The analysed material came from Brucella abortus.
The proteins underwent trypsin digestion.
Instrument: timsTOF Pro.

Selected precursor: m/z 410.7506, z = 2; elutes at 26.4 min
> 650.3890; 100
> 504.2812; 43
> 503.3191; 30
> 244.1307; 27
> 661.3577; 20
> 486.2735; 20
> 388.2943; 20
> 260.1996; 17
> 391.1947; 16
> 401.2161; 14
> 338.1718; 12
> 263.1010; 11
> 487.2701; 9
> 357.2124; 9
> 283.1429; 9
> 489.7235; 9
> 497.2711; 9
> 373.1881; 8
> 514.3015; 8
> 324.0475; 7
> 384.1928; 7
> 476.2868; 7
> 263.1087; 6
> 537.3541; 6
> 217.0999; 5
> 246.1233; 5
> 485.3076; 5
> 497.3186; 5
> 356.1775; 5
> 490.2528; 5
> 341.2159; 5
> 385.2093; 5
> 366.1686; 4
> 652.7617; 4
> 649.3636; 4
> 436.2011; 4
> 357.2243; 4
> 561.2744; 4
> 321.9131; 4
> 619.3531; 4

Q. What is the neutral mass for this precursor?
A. 819.487 Da. Working: subtract the proton mass 1.00728 from the m/z, then multiply by 2.

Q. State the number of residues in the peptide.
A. 7 residues long.

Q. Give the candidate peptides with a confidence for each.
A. GIFDKIK - 95%

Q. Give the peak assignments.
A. 650.3890 y5; 504.2812 int. IFDK; 503.3191 y4; 388.2943 y3; 260.1996 y2; 391.1947 int. FDK; 357.2124 int. DKI; 485.3076 y4-H2O

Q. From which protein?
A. DUF3597 domain-containing protein (BruAb2_0856, Q577D7), residues 2 to 8.

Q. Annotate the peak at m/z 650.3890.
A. The peak at m/z 650.3890 is y5: the last 5 residues (FDKIK), charge 1+.